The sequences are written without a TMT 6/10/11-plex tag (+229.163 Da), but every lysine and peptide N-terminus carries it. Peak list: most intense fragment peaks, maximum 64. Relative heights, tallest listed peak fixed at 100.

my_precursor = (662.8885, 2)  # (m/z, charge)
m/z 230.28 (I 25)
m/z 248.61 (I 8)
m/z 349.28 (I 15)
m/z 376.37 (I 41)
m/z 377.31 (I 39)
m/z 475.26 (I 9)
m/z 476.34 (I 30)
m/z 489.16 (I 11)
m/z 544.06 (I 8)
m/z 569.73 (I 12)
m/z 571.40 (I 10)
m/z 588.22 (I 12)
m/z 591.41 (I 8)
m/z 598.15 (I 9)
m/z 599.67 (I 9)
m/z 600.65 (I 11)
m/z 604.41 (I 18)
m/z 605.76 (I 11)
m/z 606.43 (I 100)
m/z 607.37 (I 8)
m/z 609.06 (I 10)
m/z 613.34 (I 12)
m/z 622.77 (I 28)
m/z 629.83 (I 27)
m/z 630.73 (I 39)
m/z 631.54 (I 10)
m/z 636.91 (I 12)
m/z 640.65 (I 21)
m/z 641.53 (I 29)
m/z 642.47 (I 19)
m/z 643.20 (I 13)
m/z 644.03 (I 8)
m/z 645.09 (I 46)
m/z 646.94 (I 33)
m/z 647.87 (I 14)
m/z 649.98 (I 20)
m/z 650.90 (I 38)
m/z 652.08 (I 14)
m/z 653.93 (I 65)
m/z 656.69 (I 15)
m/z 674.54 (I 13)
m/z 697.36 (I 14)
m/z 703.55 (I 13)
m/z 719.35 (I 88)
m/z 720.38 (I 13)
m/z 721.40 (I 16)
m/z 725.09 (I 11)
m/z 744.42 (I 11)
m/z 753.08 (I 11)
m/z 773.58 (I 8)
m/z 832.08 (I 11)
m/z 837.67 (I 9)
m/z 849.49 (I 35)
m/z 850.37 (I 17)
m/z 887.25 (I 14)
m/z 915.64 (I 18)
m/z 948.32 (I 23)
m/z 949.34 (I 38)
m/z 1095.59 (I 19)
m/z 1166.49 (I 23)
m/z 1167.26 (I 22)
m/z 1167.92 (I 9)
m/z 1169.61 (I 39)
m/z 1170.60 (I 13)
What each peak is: a1 349.28, y1 376.37, y2 or y6++ 475.26, b2 476.34, b3 604.41, y3 606.43, y3 isotope 607.37, precursor-H2O++ 653.93, b4 719.35, b4 isotope 720.38, y4 721.40, y5 849.49
Ranking:
  FVQDMVK (near certain, 99%)
Mods: only the fixed ones; Chemical formula: C55[13C]8H103N11[15N]2O15S; Calculated monoisotopic mass: 1323.7626 Da; Matched intensity: 32%; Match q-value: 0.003; Observed mass: 1323.762 Da; Order taken from the database: F1-V2, M5-V6

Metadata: The proteins underwent trypsin digestion. Instrument = Orbitrap Fusion Lumos; fragmentation = CID. Fragment m/z values are accurate only to about 0.5.